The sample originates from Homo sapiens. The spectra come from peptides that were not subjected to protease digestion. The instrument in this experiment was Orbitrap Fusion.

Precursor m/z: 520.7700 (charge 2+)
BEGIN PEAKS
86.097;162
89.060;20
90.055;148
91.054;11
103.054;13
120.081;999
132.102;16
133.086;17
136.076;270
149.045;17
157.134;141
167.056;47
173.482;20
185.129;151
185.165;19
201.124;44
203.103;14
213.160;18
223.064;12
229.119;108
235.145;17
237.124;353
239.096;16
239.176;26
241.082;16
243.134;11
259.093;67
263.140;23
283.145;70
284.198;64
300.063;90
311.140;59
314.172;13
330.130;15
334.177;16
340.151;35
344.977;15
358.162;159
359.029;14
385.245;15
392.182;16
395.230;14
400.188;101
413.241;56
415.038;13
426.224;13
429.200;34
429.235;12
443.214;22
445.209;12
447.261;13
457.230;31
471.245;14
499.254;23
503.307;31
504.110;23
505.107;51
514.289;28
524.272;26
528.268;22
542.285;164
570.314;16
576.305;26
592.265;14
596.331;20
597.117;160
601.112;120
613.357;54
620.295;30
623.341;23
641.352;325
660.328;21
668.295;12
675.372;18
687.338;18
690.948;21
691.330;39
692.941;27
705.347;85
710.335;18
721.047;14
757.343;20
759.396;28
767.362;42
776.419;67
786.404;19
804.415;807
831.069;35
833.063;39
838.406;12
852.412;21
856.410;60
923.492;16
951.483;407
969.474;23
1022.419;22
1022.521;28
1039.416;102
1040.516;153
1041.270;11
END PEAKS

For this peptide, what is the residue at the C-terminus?
A (alanine).

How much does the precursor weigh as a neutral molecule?
It comes to 1039.525 Da, via (m/z − 1.00728) × 2.

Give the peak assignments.
90.055 [y1], 237.124 [y2], 400.188 [y3], 499.254 [y4], 757.343 [y6], 856.410 [y7], 185.129 [b2], 284.198 [b3], 413.241 [b4], 542.285 [b5], 641.352 [b6], 804.415 [b7], 951.483 [b8], 838.406 [y7-H2O], 395.230 [b4-H2O], 524.272 [b5-H2O], 623.341 [b6-H2O], 786.404 [b7-H2O], 157.134 [a2], 385.245 [a4], 514.289 [a5], 613.357 [a6], 776.419 [a7], 923.492 [a8], 185.165 [internal LV-CO], 201.124 [internal VE-CO], 213.160 [internal LV], 229.119 [internal VE], 235.145 [internal VY-CO], 241.082 [internal EE-H2O], 259.093 [internal EE], 263.140 [internal VY], 283.145 [internal YF-CO], 311.140 [internal YF], 340.151 [internal VEE-H2O], 358.162 [internal VEE], 392.182 [internal EVY], 457.230 [internal VEEV], 471.245 [internal LVEE], 86.097 [imm L/I], 120.081 [imm F], 136.076 [imm Y]

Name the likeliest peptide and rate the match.
ALVEEVYFA - firm, 99%

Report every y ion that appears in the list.
y1, y2, y3, y4, y6 and y7.

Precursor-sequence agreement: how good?
Theoretical m/z = 520.7686, thus error = +2.7 ppm.

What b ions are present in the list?
b2, b3, b4, b5, b6, b7 and b8.